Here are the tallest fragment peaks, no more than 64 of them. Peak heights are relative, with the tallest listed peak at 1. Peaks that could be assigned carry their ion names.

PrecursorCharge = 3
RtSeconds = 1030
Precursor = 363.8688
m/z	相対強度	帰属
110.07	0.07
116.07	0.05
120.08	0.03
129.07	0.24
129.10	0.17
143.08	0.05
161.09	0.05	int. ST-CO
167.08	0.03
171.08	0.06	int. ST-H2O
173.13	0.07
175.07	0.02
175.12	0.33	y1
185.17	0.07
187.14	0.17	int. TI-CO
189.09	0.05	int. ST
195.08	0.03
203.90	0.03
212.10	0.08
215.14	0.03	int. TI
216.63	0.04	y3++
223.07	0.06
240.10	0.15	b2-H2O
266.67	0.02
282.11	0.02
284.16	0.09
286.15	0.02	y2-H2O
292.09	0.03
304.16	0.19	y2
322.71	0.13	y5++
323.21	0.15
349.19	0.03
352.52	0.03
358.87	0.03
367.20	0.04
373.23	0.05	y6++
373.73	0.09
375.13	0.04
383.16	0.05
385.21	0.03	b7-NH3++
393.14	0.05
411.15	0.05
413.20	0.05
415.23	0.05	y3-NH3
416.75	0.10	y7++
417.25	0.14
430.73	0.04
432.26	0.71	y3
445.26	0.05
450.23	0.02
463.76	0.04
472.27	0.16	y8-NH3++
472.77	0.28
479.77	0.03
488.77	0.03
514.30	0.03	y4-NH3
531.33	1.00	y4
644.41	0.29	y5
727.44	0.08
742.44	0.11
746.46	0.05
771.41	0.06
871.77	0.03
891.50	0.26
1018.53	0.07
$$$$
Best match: EQSTIVKER
ID confidence: 99%
PTMs: none; Monoisotopic mass: 1088.5826 Da; Precursor mass error: +1.8 ppm; Explained intensity: 54%; Bonds covered: 7 of 8; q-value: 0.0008; From protein: Peptidyl-prolyl cis-trans isomerase FKBP4 (FKBP4, Q02790); Taxon: Homo sapiens; Observed mass: 1088.585 Da; Residues the ladder does not order: E1-Q2

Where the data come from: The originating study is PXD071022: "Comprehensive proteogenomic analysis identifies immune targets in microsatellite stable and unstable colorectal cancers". Species of origin: Homo sapiens. Sample preparation did not include digestion with a protease. The instrument used was Orbitrap Ascend.